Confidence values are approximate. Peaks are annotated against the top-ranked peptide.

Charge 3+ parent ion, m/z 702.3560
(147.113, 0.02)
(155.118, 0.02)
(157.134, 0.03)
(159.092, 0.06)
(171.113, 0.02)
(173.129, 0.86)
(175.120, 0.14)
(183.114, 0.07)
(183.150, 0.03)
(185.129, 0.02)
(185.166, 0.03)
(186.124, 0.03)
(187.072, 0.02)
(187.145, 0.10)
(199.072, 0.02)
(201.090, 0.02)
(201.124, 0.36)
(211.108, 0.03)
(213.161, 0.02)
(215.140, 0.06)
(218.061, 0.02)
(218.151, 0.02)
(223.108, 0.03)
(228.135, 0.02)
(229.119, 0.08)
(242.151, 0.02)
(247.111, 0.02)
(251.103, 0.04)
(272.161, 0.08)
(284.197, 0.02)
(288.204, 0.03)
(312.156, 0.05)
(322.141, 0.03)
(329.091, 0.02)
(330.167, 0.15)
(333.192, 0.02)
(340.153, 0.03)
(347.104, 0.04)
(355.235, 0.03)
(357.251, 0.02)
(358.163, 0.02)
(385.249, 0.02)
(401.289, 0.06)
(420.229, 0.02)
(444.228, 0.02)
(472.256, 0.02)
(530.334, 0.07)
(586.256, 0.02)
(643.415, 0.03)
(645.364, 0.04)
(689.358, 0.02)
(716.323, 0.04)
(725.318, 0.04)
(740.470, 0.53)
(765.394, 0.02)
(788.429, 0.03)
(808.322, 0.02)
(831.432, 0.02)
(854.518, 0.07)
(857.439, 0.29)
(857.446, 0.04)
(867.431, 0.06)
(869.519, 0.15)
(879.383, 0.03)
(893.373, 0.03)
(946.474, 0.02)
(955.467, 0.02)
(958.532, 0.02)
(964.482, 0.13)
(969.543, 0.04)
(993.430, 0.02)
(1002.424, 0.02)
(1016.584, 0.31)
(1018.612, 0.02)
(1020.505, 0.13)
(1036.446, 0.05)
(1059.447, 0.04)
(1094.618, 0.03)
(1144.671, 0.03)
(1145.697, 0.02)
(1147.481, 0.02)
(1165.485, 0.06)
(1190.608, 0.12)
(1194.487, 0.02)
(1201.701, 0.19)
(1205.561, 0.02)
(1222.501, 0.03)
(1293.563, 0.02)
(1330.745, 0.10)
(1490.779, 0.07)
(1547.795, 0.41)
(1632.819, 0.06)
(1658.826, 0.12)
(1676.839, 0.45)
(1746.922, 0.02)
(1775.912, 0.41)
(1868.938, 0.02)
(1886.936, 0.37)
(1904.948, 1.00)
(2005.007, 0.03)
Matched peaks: a2 173.129; y1 175.120; b2-H2O 183.114; GK internal 186.124; EG internal 187.072; b2 201.124; VE-H2O internal 211.108; GC[+57.0215] internal 218.061; VE internal 229.119; y2 288.204; b3-H2O 312.156; EGC[+57.0215]-H2O internal 329.091; b3 330.167; GKF internal 333.192; EVE-H2O internal 340.153; EGC[+57.0215] internal 347.104; EVE internal 358.163; y3 401.289; y4 530.334; y5 643.415; y6 740.470; y13-H2O++ 765.394; y7 869.519; y8 1016.584; y9 1144.671; y10 1201.701; y11 1330.745; y12 1490.779; y13 1547.795; y14-H2O 1658.826; y14 1676.839; y15 1775.912; y16-H2O 1886.936; y16 1904.948
Proposed peptide: TVEVEGC[+57.0215]EGKFEPIELIR (99%)
Molecular formula: C92H149N23O31S | Precursor error: -2.3 ppm | Matched intensity: 71% | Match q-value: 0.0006 | Neutral mass: 2104.046 Da

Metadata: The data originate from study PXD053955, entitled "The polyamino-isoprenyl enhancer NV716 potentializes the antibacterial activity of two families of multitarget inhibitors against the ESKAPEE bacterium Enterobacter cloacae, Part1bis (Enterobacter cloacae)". The sample was prepared from Enterobacter cloacae. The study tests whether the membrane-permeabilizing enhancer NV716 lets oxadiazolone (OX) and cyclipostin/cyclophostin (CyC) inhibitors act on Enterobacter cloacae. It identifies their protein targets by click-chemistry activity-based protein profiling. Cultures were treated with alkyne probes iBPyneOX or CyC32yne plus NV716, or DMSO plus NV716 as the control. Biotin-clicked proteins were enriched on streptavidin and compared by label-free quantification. Experimental condition: strain: ATCC 23355; material: cell lysate; extract: streptavidin enrichment of click-labelled proteins. The enzyme used for digestion was trypsin. The data come from Q Exactive Plus. Fragments with a clear isotope pattern were recalculated as singly charged ions.